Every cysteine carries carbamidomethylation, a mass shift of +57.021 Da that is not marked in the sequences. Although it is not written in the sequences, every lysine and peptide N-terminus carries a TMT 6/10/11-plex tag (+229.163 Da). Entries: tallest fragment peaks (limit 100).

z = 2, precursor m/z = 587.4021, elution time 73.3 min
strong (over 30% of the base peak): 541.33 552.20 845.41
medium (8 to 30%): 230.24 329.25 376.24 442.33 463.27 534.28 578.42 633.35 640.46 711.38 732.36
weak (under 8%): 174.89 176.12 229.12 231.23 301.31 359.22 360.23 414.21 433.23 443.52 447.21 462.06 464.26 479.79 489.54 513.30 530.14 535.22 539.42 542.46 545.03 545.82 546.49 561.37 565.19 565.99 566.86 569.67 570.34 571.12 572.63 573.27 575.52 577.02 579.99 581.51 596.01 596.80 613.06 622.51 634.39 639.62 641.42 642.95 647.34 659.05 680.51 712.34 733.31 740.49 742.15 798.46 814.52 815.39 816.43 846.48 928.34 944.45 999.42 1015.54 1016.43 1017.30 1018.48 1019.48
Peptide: VLVVASK
Match probability: 0.95
Modifications: only the fixed ones; Theoretical neutral mass: 1172.7898 Da; Mass error: -0.2 ppm; Cleavages seen: 6 of 6; Source protein: Huntingtin-interacting protein 1 (Hip1, Q8VD75); Taxon: Mus musculus
Ions assigned: y6+ = 845.41 | b3+ = 541.33 | y4+ = 633.35 | y3+ = 534.28 | b2+ = 442.33 | b4+ = 640.46 | y5+ = 732.36 | y2+ = 463.27 | b1+ = 329.25 | prec-H2O++ = 578.42 | b5+ = 711.38 | y1+ = 376.24 | a1+ = 301.31 | b6+ = 798.46 | y6+ isotope = 846.48 | y1-NH3+ = 359.22 | b4+ isotope = 641.42 | y3+ isotope = 535.22 | y4+ isotope = 634.39 | b3+ isotope = 542.46 | b5+ isotope = 712.34 | y5+ isotope = 733.31 | y2+ isotope = 464.26 | b2+ isotope = 443.52 | y1-NH3+ isotope = 360.23

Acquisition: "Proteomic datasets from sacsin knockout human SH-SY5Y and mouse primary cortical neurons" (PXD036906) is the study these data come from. The biological material was derived from Mus musculus. The digesting enzyme was trypsin. Fragment ions were generated by CID. MS2 resolution: low (0.5 m/z tolerance).